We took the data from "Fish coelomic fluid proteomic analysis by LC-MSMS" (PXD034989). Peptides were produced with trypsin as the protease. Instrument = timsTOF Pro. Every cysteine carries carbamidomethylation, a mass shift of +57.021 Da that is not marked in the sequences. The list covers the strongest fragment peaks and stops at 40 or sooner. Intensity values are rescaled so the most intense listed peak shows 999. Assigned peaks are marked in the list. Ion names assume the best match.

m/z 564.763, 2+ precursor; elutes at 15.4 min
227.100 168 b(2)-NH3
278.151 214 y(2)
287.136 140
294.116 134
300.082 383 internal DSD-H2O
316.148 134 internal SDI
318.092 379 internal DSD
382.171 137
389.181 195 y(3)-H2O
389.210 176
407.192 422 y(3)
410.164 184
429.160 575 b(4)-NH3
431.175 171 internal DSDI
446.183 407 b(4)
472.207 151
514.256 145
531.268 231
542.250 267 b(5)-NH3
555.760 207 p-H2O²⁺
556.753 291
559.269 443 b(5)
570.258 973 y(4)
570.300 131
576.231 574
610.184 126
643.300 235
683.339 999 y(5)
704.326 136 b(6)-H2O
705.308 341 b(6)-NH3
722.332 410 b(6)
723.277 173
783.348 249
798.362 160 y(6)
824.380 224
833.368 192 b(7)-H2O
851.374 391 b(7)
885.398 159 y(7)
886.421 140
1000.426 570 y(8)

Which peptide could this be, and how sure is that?
#1 KDSDIYEMK: almost certain, 99%